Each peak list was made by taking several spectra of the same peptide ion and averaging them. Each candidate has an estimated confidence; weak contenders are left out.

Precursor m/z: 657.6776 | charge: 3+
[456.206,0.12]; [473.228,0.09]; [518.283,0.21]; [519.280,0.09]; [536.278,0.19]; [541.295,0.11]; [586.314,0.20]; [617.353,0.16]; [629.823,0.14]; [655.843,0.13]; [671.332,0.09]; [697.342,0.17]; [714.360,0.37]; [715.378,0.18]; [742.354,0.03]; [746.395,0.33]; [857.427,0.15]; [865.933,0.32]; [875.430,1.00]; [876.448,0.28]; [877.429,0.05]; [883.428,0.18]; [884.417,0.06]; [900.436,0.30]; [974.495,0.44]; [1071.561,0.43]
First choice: TGSNLLQWPVEEVETLR [very high, 99%]
Modifications: none; Monoisotopic mass: 1970.0109 Da; Cleavages seen: 9 of 16; Stretches of unproven order: T1-L5, E14-R17
Fragment ions:
- y4, 518.283
- y5, 617.353
- y6, 746.395
- y7, 875.430
- y8, 974.495
- y9, 1071.561
- y9^2, 536.278
- b5, 473.228
- b6, 586.314
- b7, 714.360
- b8, 900.436
- y7-18, 857.427
- b5-17, 456.206
- b7-17, 697.342
- b8-17, 883.428
- int. LLQW, 541.295
- y4 isotope, 519.280
- y7 isotope, 876.448
- b8-17 isotope, 884.417

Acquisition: Organism: Zea mays. Dissociation method: CID.